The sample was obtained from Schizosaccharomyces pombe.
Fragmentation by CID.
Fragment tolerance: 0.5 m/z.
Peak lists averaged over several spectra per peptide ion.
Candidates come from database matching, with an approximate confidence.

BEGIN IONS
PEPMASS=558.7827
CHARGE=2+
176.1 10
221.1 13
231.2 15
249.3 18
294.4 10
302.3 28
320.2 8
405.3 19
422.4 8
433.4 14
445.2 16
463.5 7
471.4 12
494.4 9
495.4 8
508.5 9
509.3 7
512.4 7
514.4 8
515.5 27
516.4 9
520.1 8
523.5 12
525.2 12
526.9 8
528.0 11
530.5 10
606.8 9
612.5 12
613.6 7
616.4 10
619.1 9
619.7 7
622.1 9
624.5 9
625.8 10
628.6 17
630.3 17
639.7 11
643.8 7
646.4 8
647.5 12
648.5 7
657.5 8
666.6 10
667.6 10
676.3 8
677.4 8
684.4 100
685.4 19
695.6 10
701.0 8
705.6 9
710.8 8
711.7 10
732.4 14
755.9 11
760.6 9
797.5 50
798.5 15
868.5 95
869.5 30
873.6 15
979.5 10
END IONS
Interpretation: FTAIMMQFK, 0.98
Elemental formula: C52H81N11O12S2; Theoretical neutral mass: 1115.5508 Da; Matched intensity: 45%; From protein: Ceramide-binding protein svf1 (svf1, Q09885); Protein positions: 236-244; Residues the ladder does not order: F1-T2, F8-K9
Matched peaks: 231.2 b2-H2O, 249.3 b2, 294.4 y2, 302.3 b3-H2O, 320.2 b3, 405.3 y3-NH3 or a4, 422.4 y3, 433.4 b4, 684.4 y5, 685.4 y5 iso1, 797.5 y6, 798.5 y6 iso1, 868.5 y7, 869.5 y7 iso1